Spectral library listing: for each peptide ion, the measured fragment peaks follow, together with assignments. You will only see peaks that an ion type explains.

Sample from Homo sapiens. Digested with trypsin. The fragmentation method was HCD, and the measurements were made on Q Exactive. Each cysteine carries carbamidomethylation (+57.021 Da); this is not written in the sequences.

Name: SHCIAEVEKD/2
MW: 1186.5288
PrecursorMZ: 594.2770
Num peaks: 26
102.056 164 imm E
110.072 520 imm H
133.044 64 imm C(cam)
197.104 198 a2
225.099 999 b2
240.134 418 EK-H2O internal
245.114 59 y2-NH3
258.145 66 EK internal
262.140 395 y2
298.096 62 HC internal
385.130 335 b3
391.182 111 y3
429.198 56 AEVE internal
470.218 64 a4
474.203 126 CIAE internal
490.249 82 y4
498.213 156 b4
550.758 84 y9++
569.249 154 b5
690.328 104 y6
698.295 282 b6
797.367 127 b7
803.410 113 y7
926.399 105 b8
927.404 113 b8 isotope
963.449 234 y8
P(correct): 99%

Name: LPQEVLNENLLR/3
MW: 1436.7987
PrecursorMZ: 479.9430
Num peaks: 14
101.072 282 imm Q
102.056 421 imm E
175.119 999 y1
183.149 147 a2
271.177 131 y2-NH3
288.204 507 y2
401.288 596 y3
468.246 520 b4
515.332 521 y4
539.318 257 a5
567.317 434 b5
644.372 219 y5
680.403 131 b6
758.418 211 y6
P(correct): 99%